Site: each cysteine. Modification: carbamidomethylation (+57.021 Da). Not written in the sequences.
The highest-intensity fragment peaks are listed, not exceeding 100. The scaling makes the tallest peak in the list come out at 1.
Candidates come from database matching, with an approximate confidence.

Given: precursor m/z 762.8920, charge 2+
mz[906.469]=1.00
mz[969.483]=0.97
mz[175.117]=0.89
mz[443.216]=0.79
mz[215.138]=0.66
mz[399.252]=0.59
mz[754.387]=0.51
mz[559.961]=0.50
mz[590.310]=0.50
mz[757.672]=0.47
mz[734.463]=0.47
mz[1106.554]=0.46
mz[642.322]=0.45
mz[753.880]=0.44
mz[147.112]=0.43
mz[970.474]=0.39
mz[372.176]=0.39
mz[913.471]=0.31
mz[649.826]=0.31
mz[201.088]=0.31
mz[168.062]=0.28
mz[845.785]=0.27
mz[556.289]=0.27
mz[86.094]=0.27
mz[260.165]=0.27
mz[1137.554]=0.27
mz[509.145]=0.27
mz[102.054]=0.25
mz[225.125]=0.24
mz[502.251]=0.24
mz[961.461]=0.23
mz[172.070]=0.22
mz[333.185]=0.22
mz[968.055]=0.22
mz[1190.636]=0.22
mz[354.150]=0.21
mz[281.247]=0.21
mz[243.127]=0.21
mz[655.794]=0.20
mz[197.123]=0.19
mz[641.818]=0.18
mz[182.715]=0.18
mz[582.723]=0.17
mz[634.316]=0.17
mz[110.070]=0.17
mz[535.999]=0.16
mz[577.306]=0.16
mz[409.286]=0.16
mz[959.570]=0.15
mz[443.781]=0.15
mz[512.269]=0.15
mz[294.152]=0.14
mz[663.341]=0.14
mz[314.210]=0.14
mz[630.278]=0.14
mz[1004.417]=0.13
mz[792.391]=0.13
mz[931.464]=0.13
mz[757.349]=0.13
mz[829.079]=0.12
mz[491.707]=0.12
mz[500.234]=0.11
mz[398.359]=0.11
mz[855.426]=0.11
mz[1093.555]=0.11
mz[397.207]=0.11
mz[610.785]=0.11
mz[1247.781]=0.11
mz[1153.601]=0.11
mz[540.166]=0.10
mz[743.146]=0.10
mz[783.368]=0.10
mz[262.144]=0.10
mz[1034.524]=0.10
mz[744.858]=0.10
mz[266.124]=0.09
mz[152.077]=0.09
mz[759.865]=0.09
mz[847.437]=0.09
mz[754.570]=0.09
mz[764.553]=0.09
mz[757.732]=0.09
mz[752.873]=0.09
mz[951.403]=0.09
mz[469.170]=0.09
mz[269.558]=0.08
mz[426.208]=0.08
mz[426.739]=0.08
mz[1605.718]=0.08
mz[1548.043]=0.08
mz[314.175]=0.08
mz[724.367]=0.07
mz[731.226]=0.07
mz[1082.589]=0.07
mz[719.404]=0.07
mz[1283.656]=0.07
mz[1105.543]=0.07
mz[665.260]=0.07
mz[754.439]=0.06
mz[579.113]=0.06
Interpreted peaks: 175.117 = y1, 333.185 = y3, 855.426 = y8, 969.483 = y10, 1082.589 = y11, 1153.601 = y12, 577.306 = y12++, 641.818 = y13++, 372.176 = b3, 443.216 = b4, 556.289 = b5, 906.469 = b9, 1034.524 = b10, 1105.543 = b11, 225.125 = b2-H2O, 102.054 = a1, 215.138 = a2, 753.880 = precursor-H2O++, 754.387 = precursor-NH3++, 86.094 = imm(L/I), 110.070 = imm(H)
First choice: EIEAIGGHVQASASR
ID confidence: 99%
Next best: nothing close
Explained intensity: 35%; Bonds covered: 10 of 14; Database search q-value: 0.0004; Neutral mass: 1523.769 Da; Order not fixed by the main ion series: E1-I2, H8-V9, A13-S14

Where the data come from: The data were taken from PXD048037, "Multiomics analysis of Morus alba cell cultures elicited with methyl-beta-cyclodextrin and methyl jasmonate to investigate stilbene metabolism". The sample analysed here came from Morus alba. The enzyme used for digestion was trypsin. Setup: 6550 iFunnel Q-TOF LC/MS, CID.